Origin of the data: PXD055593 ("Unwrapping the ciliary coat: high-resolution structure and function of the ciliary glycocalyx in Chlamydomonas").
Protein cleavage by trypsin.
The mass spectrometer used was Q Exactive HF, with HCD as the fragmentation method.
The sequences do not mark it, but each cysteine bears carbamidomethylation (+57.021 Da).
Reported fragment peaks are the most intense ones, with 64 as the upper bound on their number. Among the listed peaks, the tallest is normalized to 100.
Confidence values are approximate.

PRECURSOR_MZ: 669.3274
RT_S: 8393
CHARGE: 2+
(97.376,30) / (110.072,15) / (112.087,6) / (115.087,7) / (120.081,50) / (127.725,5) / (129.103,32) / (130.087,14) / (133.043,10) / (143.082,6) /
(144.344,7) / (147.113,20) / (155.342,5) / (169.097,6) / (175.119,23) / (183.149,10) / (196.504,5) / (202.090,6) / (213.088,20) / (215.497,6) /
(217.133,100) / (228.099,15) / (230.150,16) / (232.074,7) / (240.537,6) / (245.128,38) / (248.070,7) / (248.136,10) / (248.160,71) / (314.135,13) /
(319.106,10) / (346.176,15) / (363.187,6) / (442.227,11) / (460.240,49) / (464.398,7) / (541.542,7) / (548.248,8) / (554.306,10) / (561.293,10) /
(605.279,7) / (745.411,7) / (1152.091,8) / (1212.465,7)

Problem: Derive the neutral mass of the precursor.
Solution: 1336.640 Da, calculated as (m/z − 1.00728) × 2.

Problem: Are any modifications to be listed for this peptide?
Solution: No reportable modification.

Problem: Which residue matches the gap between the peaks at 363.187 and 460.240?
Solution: The interval measures 97.053 and matches proline (P), residue mass 97.053.

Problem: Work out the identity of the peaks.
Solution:
147.11: y1 +K
248.16: y2 +T
363.19: y3 +D
460.24: y4 +P
561.29: y5 +T
745.41: y7 +AL
245.13: b2 +PF
346.18: b3 +T
129.10: y1-18
130.09: y1-17
230.15: y2-18
442.23: y4-18
217.13: a2
213.09: internal PD
232.07: internal CA
248.07: internal SC
314.14: internal TPD
319.11: internal SCA
120.08: imm F
133.04: imm C(cam)

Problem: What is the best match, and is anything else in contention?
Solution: PFTSCALTPDTK (almost certain, 99%)

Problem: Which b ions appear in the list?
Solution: b2 and b3.

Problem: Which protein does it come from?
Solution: Uncharacterized protein (CHLRE_18g750047v5, A0A2K3CNK7), residues 3742 to 3753; it is shared, with other genes numbering 3.

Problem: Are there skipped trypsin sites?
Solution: No missed cleavages.

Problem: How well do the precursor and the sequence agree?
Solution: Calc. m/z 669.3239, error +5.2 ppm.